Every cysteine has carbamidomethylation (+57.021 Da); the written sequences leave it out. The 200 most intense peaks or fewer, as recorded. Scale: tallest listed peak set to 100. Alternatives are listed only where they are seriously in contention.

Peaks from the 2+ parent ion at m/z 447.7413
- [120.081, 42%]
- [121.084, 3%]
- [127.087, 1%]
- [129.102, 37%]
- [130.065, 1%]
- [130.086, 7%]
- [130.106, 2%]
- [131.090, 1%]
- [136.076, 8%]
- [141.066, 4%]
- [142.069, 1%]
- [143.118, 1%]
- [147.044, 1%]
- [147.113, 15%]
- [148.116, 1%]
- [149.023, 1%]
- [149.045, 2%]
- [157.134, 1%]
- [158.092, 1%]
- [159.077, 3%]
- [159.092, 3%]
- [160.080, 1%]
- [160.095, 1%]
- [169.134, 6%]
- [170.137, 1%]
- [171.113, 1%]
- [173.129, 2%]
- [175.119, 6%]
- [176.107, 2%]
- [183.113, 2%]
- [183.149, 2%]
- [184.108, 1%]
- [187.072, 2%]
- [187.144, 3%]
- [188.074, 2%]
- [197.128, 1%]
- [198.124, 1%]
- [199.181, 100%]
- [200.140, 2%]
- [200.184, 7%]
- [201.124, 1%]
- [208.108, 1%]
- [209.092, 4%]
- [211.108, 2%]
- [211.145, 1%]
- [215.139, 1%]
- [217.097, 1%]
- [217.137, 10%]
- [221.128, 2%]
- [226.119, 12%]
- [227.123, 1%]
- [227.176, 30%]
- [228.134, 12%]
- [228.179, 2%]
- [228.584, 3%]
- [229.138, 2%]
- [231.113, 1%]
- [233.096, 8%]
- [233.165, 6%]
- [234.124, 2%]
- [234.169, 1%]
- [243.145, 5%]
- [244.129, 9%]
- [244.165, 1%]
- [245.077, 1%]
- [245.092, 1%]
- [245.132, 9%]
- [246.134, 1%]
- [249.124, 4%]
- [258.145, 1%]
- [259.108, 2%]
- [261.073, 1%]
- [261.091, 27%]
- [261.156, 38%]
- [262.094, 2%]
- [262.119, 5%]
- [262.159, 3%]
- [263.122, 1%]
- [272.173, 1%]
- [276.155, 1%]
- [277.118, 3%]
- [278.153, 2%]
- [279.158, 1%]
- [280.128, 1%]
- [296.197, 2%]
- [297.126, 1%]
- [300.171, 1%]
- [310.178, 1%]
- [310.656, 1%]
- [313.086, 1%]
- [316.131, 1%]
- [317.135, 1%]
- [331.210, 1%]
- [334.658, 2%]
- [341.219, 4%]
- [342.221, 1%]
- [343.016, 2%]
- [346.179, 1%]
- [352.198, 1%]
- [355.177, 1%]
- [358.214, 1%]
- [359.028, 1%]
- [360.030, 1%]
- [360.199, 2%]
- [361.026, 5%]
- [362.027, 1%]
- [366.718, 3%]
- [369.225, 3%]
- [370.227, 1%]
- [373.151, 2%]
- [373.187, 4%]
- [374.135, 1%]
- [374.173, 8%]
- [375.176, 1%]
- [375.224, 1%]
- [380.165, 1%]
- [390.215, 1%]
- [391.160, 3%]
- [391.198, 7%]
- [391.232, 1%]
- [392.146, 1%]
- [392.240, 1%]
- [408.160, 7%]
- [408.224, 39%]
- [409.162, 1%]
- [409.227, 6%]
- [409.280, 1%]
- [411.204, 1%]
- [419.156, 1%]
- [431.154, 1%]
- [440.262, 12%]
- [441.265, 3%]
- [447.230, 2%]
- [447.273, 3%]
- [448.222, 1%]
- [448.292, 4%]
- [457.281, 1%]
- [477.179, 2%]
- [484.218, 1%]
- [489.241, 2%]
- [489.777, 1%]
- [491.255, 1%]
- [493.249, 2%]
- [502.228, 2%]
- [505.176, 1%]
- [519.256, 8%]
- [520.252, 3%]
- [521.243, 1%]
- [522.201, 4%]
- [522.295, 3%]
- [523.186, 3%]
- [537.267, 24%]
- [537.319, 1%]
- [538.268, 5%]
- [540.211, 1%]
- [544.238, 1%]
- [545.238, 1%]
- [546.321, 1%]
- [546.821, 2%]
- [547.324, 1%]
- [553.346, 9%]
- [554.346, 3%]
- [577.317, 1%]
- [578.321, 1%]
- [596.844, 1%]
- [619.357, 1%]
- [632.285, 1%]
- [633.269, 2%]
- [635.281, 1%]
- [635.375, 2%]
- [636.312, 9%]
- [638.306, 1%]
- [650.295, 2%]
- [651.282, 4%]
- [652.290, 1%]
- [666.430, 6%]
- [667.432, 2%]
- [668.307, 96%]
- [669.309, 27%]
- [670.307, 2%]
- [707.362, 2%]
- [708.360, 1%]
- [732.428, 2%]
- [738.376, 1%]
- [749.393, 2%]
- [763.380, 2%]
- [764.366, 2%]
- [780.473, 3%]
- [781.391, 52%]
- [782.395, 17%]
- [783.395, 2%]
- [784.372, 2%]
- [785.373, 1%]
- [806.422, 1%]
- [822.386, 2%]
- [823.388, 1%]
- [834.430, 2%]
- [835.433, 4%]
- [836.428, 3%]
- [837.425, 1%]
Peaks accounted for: 147.11 -> y1 | 261.16 -> y2 | 408.22 -> y3 | 537.27 -> y4 | 668.31 -> y5 | 334.66 -> y5 2+ | 781.39 -> y6 | 391.20 -> y6 2+ | 227.18 -> b2 | 358.21 -> b3 | 129.10 -> y1-H2O | 130.09 -> y1-NH3 | 243.15 -> y2-H2O | 244.13 -> y2-NH3 | 390.22 -> y3-H2O | 519.26 -> y4-H2O | 650.30 -> y5-H2O | 651.28 -> y5-NH3 | 763.38 -> y6-H2O | 764.37 -> y6-NH3 | 199.18 -> a2 | 217.14 -> internal LM-CO | 233.10 -> internal ME-CO | 234.12 -> internal FN-CO | 245.13 -> internal LM | 249.12 -> internal EF-CO | 259.11 -> internal EF-H2O | 261.09 -> internal ME | 262.12 -> internal FN | 277.12 -> internal EF | 373.15 -> internal EFN-H2O | 374.17 -> internal LME | 391.16 -> internal EFN | 408.16 -> internal MEF | 521.24 -> internal LMEF | 522.20 -> internal MEFN | 120.08 -> F immonium | 121.08 -> F immonium 13C | 130.11 -> y1-H2O 13C | 131.09 -> y1-NH3 13C | 148.12 -> y1 13C | 200.18 -> a2 13C | 228.18 -> b2 13C | 246.13 -> internal LM 13C | 262.09 -> internal ME 13C | 262.16 -> y2 13C | 263.12 -> internal FN 13C | 375.18 -> internal LME 13C | 409.16 -> internal MEF 13C | 409.23 -> y3 13C | 538.27 -> y4 13C | 652.29 -> y5-NH3 13C | 669.31 -> y5 13C | 670.31 -> y5 13C2 | 782.40 -> y6 13C | 783.40 -> y6 13C2
Possible peptides:
1. ILMEFNK - secure
Calculated monoisotopic mass: 893.4681 Da | Precursor mass error: -0.0 ppm | Matched intensity: 70% | Bond coverage: 6 of 6 | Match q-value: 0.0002 | Protein's organism: Homo sapiens
Probably co-isolated: INLIAPPR, charge 2, m/z 447.28; its peaks: 175.12 -> y1 | 228.13 -> b2 | 272.17 -> y2 | 341.22 -> b3 | 369.23 -> y3 | 440.26 -> y4 | 553.35 -> y5 | 666.43 -> y6 | 780.47 -> y7

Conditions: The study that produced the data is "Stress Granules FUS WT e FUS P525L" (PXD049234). Derived from Homo sapiens. The proteins underwent trypsin digestion. The instrument was Orbitrap Exploris 480, and the fragmentation method was HCD.